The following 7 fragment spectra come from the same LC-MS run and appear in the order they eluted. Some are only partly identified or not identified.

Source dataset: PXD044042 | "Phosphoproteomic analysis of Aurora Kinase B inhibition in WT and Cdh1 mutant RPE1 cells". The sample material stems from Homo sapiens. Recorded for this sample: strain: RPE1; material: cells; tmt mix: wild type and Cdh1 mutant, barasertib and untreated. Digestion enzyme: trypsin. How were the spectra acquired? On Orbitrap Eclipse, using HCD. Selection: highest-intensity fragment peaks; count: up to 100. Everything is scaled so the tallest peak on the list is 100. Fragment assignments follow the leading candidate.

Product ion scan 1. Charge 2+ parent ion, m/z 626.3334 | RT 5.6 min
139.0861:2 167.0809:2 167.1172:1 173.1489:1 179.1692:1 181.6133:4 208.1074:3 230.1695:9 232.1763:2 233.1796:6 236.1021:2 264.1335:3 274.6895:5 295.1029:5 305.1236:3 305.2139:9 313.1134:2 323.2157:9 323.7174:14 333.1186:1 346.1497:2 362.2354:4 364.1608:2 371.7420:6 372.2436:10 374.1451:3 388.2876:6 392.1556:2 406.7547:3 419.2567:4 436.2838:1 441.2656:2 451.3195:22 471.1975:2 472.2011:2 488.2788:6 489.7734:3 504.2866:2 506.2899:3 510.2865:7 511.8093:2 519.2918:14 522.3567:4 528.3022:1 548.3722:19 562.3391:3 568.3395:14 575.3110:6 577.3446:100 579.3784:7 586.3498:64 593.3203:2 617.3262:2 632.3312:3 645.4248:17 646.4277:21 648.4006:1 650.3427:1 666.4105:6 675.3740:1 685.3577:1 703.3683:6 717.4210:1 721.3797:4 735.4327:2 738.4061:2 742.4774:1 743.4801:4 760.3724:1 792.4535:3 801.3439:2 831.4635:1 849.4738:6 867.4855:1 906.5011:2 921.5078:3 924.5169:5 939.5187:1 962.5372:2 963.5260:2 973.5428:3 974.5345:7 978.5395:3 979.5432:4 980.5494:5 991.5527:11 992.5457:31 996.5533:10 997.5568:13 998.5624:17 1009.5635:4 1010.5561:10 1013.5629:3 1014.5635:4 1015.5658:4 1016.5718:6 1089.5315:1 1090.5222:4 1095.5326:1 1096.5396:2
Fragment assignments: 451.3195 [y1 +K(tmtpro)] | 522.3567 [y2 +A] | 579.3784 [y3 +G] | 666.4105 [y4 +S] | 362.2354 [b1 +(tmtpro)-G] | 419.2567 [b2 +G] | 801.3439 [b6] | 648.4006 [y4-H2O] | 735.4327 [y5-H3PO4] | 792.4535 [y6-H3PO4] | 488.2788 [b3-H3PO4] | 575.3110 [b4-H3PO4] | 632.3312 [b5-H3PO4] | 703.3683 [b6-H3PO4] | 577.3446 [p-H3PO4++] | 617.3262 [p-H2O++] | 305.2139 [whole tag]
Best match: (tmtpro)-GGS(ph)SGAK(tmtpro)
Reliability: 0.80
Not ruled out: (tmtpro)-GGSS(ph)GAK(tmtpro), probability 0.20
The fragments leave the site open.

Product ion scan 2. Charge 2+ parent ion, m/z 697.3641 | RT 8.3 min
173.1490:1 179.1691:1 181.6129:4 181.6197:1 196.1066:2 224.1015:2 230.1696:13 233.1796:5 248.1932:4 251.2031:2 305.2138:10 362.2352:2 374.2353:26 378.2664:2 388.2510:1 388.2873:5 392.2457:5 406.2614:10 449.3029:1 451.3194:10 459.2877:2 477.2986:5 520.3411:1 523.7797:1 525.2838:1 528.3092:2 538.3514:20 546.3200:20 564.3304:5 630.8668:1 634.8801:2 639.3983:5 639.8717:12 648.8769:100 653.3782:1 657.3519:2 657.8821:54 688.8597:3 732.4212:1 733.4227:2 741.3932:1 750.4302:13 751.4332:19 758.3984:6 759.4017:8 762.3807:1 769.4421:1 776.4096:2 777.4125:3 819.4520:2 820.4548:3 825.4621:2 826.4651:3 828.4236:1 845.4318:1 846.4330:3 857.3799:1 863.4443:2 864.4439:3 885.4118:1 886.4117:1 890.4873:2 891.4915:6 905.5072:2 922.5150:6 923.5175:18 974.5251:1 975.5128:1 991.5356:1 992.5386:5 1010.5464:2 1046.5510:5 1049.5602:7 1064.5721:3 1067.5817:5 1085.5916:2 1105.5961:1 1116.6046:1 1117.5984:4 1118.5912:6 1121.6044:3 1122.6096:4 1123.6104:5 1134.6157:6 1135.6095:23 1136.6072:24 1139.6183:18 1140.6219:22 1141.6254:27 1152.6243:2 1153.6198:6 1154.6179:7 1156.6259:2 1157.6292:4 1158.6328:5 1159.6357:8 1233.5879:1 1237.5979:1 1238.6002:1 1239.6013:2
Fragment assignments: 451.3194 [y1 +K(tmtpro)] | 538.3514 [y2 +S] | 653.3782 [y3 +D] | 750.4302 [y4 +P] | 406.2614 [b1 +(tmtpro)-T] | 477.2986 [b2 +A] | 520.3411 [y2-H2O] | 732.4212 [y4-H2O] | 819.4520 [y5-H3PO4] | 890.4873 [y6-H3PO4] | 459.2877 [b2-H2O] | 546.3200 [b3-H3PO4] | 758.3984 [b5-H3PO4] | 845.4318 [b6-H3PO4] | 378.2664 [a1] | 449.3029 [a2] | 305.2138 [whole tag]
Best match: (tmtpro)-TAS(ph)PDSK(tmtpro)
Reliability: 0.90

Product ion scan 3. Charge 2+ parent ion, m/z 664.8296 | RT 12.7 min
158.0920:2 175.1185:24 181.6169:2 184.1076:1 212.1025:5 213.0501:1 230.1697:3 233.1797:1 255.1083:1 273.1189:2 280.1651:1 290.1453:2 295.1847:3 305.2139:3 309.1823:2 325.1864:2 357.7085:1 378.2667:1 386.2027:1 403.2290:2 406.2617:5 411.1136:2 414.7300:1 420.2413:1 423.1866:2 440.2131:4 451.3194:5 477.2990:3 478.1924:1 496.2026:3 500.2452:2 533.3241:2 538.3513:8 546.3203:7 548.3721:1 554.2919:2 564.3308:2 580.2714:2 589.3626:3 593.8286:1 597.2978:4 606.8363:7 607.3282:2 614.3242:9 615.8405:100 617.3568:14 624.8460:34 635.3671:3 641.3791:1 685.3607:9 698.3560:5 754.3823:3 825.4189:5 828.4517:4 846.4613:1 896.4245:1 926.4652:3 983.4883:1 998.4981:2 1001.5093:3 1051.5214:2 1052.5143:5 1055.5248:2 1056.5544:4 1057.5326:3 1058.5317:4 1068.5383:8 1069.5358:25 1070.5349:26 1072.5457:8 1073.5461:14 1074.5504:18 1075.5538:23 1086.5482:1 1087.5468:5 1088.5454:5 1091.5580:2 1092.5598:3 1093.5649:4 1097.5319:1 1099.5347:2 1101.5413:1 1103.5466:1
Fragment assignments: 175.1185 [y1 +R] | 290.1453 [y2 +D] | 403.2290 [y3 +L] | 614.3242 [y5 +PN] | 685.3607 [y6 +A] | 406.2617 [b1 +(tmtpro)-T] | 477.2990 [b2 +A] | 158.0920 [y1-NH3] | 273.1189 [y2-NH3] | 386.2027 [y3-NH3] | 500.2452 [y4-NH3] | 597.2978 [y5-NH3] | 754.3823 [y7-H3PO4] | 825.4189 [y8-H3PO4] | 546.3203 [b3-H3PO4] | 617.3568 [b4-H3PO4] | 828.4517 [b6-H3PO4] | 1056.5544 [b8-H3PO4] | 378.2667 [a1] | 615.8405 [p-H3PO4++] | 184.1076 [internal-PN-CO] | 212.1025 [internal-PN] | 325.1864 [internal-PNL] | 440.2131 [internal-PNLD] | 305.2139 [whole tag]
Best match: (tmtpro)-TAS(ph)APNLDR
Reliability: 0.99

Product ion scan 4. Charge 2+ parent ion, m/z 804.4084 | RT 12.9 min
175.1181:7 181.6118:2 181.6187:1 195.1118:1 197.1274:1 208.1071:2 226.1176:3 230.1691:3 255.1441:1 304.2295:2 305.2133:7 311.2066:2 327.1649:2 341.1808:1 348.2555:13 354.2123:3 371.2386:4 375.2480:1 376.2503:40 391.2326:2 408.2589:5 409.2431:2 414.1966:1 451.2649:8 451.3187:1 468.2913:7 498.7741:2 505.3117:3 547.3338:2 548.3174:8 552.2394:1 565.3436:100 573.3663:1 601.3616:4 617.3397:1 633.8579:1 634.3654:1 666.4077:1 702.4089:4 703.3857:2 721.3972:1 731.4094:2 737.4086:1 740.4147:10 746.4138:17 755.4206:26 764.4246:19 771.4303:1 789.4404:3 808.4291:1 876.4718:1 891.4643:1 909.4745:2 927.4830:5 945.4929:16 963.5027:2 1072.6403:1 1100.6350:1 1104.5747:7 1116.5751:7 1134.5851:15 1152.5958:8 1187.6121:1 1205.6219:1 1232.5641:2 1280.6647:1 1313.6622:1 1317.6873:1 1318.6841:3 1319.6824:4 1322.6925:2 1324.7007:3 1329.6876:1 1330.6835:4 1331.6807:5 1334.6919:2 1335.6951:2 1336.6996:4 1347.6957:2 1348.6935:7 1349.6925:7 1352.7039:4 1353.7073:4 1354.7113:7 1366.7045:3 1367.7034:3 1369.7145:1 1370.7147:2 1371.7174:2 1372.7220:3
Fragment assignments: 175.1181 [y1 +R] | 371.2386 [y3 +PV] | 468.2913 [y4 +P] | 565.3436 [y5 +P] | 1232.5641 [y11] | 376.2503 [b1 +(tmtpro)-A] | 601.3616 [b3 +PQ] | 702.4089 [b4 +T] | 789.4404 [b5 +S] | 876.4718 [b6 +S] | 354.2123 [y3-NH3] | 451.2649 [y4-NH3] | 548.3174 [y5-NH3] | 634.3654 [y6-H3PO4] | 721.3972 [y7-H3PO4] | 808.4291 [y8-H3PO4] | 909.4745 [y9-H3PO4] | 1134.5851 [y11-H3PO4] | 771.4303 [b5-H2O] | 945.4929 [b7-H3PO4] | 348.2555 [a1] | 573.3663 [a3] | 755.4206 [p-H3PO4++] | 195.1118 [internal-PP] | 197.1274 [internal-PV] | 226.1176 [internal-PQ] | 327.1649 [internal-PQT] | 391.2326 [internal-PPPV] | 414.1966 [internal-PQTS] | 305.2133 [whole tag]
Best match: (tmtpro)-APQTSSS(ph)PPPVR
Reliability: 0.99

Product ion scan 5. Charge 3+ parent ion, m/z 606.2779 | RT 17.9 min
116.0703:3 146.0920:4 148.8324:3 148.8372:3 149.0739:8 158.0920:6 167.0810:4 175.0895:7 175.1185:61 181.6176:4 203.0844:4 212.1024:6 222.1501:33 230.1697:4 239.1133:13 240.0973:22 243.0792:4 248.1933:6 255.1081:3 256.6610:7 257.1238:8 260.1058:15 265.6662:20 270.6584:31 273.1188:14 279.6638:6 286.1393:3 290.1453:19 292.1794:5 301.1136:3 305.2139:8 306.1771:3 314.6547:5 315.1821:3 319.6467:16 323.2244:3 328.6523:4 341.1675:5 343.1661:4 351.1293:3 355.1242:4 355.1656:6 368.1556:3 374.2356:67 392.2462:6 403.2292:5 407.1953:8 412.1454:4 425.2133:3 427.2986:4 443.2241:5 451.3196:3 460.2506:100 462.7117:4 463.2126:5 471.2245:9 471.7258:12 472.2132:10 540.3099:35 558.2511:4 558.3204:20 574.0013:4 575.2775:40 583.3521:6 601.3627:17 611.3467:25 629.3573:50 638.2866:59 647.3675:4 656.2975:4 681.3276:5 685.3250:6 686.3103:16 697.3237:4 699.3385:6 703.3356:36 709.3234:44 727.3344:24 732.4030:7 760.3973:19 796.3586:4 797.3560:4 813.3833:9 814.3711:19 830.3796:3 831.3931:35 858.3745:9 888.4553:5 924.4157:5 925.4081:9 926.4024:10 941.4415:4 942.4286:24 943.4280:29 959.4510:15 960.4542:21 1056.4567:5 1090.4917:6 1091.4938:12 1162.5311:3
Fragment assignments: 175.1185 [y1 +R] | 290.1453 [y2 +D] | 403.2292 [y3 +L] | 460.2506 [y4 +G] | 575.2775 [y5 +D] | 703.3356 [y6 +Q] | 831.3931 [y7 +Q] | 959.4510 [y8 +Q] | 1090.4917 [y9 +M] | 472.2132 [b1 +(tmtpro)-S(ph)] | 656.2975 [b3 +PS] | 727.3344 [b4 +A] | 858.3745 [b5 +M] | 158.0920 [y1-NH3] | 273.1188 [y2-NH3] | 443.2241 [y4-NH3] | 558.2511 [y5-NH3] | 685.3250 [y6-H2O] | 686.3103 [y6-NH3] | 343.1661 [y6-H2O++] | 813.3833 [y7-H2O] | 814.3711 [y7-NH3] | 407.1953 [y7-H2O++] | 941.4415 [y8-H2O] | 942.4286 [y8-NH3] | 471.2245 [y8-H2O++] | 558.3204 [b3-H3PO4] | 638.2866 [b3-H2O] | 629.3573 [b4-H3PO4] | 709.3234 [b4-H2O] | 760.3973 [b5-H3PO4] | 888.4553 [b6-H3PO4] | 699.3385 [a4] | 830.3796 [a5] | 175.0895 [internal-AM-CO] | 203.0844 [internal-AM] | 257.1238 [internal-QQ] | 260.1058 [internal-MQ] | 286.1393 [internal-DGL] | 301.1136 [internal-QDG] | 305.2139 [whole tag]
Best match: (tmtpro)-S(ph)PSAMQQQDGLDR
Reliability: 0.99

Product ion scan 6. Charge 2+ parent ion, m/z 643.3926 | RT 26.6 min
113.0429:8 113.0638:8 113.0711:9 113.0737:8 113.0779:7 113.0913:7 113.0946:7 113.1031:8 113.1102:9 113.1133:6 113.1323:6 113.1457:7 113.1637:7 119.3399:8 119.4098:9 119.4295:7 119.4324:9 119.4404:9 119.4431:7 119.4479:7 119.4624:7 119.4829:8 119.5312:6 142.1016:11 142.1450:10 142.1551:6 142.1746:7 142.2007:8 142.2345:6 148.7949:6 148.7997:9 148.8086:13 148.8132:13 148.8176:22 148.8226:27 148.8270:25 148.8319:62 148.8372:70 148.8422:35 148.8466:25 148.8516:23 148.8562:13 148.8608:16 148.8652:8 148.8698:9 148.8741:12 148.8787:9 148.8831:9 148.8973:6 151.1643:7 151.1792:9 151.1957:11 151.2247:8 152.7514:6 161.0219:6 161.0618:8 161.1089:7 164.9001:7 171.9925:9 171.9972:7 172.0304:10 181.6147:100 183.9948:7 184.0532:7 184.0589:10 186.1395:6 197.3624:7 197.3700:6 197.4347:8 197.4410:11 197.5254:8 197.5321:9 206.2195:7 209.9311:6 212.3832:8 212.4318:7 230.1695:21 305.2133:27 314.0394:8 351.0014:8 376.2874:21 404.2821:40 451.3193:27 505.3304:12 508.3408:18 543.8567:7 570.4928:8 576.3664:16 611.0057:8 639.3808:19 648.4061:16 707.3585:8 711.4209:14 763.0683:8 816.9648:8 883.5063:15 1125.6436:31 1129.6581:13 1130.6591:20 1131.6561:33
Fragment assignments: 451.3193 [y1 +K(tmtpro)] | 508.3408 [y2 +G] | 639.3808 [y3 +M] | 404.2821 [b1 +(tmtpro)-V] | 505.3304 [b2 +T] | 576.3664 [b3 +A] | 376.2874 [a1] | 305.2133 [whole tag]
Best match: (tmtpro)-VTAAMGK(tmtpro)
Reliability: 0.90

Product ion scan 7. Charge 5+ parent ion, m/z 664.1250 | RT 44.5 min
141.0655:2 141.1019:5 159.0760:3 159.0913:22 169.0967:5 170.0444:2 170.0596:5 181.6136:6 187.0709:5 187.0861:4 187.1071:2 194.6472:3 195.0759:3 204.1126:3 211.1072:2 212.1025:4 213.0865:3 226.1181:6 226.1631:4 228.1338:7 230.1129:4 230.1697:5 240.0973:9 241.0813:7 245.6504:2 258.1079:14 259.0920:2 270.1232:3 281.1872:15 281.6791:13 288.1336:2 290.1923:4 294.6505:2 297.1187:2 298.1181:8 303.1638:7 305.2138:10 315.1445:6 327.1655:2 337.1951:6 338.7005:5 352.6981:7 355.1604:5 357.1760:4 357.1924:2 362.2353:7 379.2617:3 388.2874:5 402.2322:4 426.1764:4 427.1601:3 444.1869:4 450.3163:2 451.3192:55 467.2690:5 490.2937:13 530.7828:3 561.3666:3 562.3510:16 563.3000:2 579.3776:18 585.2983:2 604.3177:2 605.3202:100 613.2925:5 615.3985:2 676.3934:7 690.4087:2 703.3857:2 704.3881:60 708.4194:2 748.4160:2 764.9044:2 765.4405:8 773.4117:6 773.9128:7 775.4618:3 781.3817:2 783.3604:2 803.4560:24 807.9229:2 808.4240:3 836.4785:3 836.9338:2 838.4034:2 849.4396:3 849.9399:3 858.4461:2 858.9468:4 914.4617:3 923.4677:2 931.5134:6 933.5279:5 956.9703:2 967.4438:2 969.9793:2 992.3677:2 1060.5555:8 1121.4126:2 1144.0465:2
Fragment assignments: 451.3192 [y1 +K(tmtpro)] | 226.1631 [y1++] | 579.3776 [y2 +Q] | 290.1923 [y2++] | 708.4194 [y3 +E] | 765.4405 [y4 +G] | 836.4785 [y5 +A] | 933.5279 [y6 +P] | 467.2690 [y6++] | 773.4117 [y11++] | 362.2353 [b1 +(tmtpro)-G] | 490.2937 [b2 +Q] | 605.3202 [b3 +D] | 704.3881 [b4 +V] | 803.4560 [b5 +V] | 931.5134 [b6 +Q] | 1060.5555 [b7 +E] | 561.3666 [y2-H2O] | 562.3510 [y2-NH3] | 281.6791 [y2-NH3++] | 690.4087 [y3-H2O] | 748.4160 [y4-NH3] | 764.9044 [y11-NH3++] | 807.9229 [y12-H3PO4++] | 858.4461 [y13-H3PO4++] | 676.3934 [a4] | 775.4618 [a5] | 141.1019 [internal-PA-CO] | 159.0760 [internal-GE-CO] | 169.0967 [internal-PA] | 187.0709 [internal-GE] | 226.1181 [internal-PAG] | 228.1338 [internal-VQ] | 230.1129 [internal-QE-CO] | 240.0973 [internal-QE-H2O] | 241.0813 [internal-EE-H2O] | 258.1079 [internal-QE] | 259.0920 [internal-EE] | 315.1445 [internal-WQ] | 355.1604 [internal-EPAG] | 357.1760 [internal-VQE] | 426.1764 [internal-QEW-H2O] | 444.1869 [internal-QEW] | 613.2925 [internal-PTREE] | 159.0913 [Imm-W] | 305.2138 [whole tag] | 773.9128 [y11++ 13C] | 808.4240 [y12-H3PO4++ 13C]
Best match: (tmtpro)-GQDVVQEWQETS(ph)PTREEPAGEQK(tmtpro)
Reliability: 0.95